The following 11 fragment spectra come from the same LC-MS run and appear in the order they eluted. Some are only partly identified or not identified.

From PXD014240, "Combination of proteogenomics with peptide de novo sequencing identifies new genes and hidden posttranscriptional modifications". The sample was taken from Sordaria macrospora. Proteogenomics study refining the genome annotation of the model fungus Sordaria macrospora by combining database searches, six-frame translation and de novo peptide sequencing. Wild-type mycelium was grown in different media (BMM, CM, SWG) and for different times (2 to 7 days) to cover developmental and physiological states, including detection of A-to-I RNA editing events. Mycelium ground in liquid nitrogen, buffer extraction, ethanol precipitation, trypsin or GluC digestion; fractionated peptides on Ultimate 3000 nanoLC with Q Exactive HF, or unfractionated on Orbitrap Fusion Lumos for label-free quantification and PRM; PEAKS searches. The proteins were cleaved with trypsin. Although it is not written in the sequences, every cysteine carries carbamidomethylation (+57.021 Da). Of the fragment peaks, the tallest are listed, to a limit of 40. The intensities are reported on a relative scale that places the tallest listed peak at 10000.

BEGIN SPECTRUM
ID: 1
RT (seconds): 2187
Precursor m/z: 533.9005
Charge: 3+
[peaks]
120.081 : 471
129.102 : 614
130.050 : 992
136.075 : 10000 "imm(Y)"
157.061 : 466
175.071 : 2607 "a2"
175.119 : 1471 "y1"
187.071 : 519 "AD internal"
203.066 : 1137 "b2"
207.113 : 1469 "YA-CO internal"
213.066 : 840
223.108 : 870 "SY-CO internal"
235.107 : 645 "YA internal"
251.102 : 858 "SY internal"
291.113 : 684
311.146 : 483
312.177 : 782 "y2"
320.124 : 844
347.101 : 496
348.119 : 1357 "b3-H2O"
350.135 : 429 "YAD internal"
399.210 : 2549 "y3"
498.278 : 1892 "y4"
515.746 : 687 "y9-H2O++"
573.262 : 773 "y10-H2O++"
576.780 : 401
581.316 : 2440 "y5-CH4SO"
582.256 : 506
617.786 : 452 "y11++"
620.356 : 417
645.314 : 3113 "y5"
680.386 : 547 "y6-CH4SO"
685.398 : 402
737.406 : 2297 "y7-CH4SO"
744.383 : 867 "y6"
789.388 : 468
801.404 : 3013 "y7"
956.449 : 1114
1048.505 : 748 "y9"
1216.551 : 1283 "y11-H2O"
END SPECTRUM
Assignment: DSYADGW[Trp->Kynurenin]GVM[Oxidation]VSHR (85%)
Calculated monoisotopic mass: 1598.6784 Da | Bond coverage: 10 of 13 | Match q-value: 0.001

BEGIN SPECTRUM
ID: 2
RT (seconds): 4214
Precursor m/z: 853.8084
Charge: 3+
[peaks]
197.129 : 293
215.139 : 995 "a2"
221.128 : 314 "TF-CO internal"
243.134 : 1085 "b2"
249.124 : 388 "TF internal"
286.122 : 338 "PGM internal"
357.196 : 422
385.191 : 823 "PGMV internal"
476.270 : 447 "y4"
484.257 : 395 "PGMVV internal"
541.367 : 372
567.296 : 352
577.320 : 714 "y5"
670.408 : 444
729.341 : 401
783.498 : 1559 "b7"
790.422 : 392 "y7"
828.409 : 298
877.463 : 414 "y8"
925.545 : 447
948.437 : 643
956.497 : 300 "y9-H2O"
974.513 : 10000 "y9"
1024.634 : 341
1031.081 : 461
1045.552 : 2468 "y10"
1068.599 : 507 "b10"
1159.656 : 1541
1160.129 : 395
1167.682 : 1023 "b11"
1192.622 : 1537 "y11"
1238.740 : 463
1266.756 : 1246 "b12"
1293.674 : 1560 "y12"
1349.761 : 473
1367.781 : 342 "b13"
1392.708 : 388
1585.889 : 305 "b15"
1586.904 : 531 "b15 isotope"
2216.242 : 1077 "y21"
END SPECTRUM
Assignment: IETGVLK[Trimethyl]PGMVVTFAPSNVTTEVK (80%)

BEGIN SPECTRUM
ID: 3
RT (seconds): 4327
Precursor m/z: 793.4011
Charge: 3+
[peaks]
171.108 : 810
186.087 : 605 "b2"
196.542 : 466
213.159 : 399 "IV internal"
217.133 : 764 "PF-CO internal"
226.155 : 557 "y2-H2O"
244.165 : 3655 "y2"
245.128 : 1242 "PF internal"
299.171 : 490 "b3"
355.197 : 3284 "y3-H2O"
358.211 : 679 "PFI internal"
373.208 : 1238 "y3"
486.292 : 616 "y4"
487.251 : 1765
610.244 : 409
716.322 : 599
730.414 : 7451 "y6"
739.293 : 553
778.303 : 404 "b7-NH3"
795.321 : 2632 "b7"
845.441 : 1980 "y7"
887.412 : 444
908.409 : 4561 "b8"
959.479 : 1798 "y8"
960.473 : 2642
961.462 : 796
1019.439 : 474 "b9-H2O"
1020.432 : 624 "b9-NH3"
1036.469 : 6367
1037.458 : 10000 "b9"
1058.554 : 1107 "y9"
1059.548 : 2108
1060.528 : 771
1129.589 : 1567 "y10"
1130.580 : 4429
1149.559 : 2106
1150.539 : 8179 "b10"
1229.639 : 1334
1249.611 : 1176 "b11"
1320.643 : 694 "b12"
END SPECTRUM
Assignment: NAIEHDDIQ[Deamidated]IVAVNDPFIEPK (55%) / NAIEHDDIQIVAVN[Deamidated]DPFIEPK (35%)

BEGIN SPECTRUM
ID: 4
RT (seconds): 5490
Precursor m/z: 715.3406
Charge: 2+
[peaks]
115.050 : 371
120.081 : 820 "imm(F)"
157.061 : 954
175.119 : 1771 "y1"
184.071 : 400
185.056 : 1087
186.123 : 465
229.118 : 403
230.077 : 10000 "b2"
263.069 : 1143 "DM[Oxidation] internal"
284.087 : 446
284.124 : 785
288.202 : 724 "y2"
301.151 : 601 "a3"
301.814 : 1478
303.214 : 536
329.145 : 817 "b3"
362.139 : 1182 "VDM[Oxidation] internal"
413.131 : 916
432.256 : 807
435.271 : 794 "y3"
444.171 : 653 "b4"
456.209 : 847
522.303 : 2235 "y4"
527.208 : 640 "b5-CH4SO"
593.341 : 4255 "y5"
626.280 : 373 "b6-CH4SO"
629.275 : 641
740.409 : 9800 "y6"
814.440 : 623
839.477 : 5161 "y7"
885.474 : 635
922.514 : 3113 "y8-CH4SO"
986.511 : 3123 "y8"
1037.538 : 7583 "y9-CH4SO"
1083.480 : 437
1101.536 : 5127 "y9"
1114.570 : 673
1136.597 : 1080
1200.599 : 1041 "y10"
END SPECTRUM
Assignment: N[Deamidated]NVDM[Oxidation]VFASFIR (50%) / NN[Deamidated]VDM[Oxidation]VFASFIR (50%)

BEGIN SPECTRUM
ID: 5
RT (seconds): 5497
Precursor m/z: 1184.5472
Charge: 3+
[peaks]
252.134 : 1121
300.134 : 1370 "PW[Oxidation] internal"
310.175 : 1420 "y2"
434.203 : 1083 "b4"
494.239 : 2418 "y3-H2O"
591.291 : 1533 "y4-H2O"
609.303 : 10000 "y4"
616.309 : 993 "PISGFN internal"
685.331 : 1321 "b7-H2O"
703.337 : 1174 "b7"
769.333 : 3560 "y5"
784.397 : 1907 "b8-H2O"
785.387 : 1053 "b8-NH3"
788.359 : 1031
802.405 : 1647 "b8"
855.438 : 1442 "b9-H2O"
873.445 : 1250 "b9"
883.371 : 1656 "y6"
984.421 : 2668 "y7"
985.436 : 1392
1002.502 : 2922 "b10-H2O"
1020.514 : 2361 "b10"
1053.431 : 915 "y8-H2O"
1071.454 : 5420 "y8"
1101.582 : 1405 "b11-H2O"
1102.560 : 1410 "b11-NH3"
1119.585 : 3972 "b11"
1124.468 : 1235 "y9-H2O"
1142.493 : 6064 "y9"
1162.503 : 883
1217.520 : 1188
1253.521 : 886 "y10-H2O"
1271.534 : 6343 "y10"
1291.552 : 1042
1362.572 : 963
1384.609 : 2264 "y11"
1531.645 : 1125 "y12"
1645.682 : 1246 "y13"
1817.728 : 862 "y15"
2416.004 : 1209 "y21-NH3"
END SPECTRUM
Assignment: VGYNPATVAFVPISGFNGDNM[Oxidation]LEASTNCPW[Oxidation]YK (70%)

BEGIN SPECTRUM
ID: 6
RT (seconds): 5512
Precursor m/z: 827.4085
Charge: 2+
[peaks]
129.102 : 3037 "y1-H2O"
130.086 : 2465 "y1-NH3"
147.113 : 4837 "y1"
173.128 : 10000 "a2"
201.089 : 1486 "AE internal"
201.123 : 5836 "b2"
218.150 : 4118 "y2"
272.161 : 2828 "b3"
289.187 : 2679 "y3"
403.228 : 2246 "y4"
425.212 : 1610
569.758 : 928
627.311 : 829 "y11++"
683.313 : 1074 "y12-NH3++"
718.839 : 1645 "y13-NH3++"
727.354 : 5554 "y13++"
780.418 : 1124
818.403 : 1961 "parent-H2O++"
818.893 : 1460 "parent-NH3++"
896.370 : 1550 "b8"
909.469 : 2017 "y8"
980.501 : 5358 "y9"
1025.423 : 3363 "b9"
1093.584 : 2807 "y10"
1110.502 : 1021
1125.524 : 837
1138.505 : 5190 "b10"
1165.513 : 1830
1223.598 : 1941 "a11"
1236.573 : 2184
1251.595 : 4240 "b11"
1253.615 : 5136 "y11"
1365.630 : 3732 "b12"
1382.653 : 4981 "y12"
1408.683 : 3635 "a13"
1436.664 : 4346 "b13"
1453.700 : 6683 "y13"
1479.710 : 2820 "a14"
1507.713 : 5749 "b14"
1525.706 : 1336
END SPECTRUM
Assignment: SIAECLAEELINAAK with a sodium ion in place of a proton (+21.982 Da) (unlocalised) (90%)

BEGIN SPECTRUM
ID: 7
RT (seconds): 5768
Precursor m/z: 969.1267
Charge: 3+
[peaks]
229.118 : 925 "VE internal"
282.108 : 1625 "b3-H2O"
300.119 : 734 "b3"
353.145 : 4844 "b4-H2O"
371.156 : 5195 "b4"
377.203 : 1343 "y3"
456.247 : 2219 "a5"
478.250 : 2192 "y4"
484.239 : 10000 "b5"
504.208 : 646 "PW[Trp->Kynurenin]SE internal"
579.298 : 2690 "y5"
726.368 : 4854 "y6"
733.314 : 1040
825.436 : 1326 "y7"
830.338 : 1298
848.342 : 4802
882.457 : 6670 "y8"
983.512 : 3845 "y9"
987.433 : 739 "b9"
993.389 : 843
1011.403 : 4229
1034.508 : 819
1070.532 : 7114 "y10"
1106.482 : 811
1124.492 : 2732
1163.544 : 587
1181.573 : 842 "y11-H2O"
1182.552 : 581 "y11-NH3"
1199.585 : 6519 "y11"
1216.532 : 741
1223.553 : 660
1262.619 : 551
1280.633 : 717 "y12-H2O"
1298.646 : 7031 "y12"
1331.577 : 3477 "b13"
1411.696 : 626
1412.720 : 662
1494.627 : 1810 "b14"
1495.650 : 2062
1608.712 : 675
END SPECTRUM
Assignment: DPSAIPW[Trp->Kynurenin]SETGADYIVESTGVFTTTEK (80%)

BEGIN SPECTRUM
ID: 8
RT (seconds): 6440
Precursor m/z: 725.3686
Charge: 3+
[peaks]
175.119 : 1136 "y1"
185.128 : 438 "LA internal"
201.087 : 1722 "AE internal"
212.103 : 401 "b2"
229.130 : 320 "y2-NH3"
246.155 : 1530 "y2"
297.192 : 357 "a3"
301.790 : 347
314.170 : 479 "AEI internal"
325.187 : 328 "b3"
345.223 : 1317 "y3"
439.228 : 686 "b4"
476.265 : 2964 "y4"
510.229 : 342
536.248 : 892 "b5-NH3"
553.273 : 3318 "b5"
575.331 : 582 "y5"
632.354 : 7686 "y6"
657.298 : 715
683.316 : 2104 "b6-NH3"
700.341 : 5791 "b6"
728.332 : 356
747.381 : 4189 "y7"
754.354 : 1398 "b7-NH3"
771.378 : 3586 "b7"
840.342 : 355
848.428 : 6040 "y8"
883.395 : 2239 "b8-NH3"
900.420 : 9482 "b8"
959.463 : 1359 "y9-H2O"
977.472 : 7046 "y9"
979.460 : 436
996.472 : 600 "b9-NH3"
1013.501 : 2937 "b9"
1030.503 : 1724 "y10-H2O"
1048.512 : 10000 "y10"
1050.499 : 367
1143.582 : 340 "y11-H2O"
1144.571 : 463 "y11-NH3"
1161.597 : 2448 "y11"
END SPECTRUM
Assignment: [Delta:H(2)C(2)]-QGLNNFAEILAETDGVMVAR (85%)
Calculated monoisotopic mass: 2173.0838 Da | Bond coverage: 18 of 19 | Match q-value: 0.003

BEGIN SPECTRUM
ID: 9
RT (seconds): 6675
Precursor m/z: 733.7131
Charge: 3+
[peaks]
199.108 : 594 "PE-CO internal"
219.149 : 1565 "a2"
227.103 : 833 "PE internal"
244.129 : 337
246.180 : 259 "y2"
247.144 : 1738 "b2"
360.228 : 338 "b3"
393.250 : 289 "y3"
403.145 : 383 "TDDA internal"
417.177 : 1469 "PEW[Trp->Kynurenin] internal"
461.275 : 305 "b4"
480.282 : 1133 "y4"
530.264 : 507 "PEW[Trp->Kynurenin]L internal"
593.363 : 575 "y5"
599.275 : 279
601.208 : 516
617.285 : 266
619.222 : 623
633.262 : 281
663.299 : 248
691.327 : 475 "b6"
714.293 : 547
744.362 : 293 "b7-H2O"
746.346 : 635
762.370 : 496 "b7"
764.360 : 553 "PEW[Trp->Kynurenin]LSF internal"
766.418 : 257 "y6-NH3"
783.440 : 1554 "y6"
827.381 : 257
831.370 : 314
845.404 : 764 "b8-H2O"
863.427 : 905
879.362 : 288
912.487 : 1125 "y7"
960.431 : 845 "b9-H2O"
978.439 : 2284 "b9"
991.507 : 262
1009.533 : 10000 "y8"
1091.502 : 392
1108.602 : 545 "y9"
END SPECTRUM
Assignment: VFITDDATDLVPEW[Trp->Kynurenin]LSFVK (90%)
Calculated monoisotopic mass: 2198.1147 Da | Bond coverage: 14 of 18 | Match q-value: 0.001

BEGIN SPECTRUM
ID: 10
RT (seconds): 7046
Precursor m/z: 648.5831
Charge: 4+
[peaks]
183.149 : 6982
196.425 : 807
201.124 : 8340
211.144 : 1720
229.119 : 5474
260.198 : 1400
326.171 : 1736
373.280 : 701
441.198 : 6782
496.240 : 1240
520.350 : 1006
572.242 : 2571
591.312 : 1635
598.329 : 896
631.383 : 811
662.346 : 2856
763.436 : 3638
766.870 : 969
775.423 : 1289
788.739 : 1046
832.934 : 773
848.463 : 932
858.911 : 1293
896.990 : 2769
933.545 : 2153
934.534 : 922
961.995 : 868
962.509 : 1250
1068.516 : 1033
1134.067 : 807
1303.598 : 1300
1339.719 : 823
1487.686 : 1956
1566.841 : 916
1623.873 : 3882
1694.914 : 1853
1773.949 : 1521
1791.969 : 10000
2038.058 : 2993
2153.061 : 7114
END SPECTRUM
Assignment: unknown

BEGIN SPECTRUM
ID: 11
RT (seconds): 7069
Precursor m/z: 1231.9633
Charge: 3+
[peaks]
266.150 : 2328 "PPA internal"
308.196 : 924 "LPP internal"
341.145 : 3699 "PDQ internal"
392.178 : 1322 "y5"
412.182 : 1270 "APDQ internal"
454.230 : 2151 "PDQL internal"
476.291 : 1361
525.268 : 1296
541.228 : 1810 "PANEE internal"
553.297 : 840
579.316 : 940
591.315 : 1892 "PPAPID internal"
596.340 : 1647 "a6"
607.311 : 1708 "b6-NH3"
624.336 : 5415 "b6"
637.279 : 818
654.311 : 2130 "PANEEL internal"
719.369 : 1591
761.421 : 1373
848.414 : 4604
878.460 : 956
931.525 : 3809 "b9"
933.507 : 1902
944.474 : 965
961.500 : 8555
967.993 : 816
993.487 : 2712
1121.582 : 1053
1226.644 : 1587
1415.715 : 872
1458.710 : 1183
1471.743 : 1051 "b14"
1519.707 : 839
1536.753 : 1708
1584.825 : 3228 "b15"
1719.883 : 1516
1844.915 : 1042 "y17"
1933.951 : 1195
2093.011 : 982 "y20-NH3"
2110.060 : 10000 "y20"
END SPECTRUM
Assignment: VAPDQLPPLPANEELPPAPIDSSIDKW[Trp->Kynurenin]FFISGASA (30%)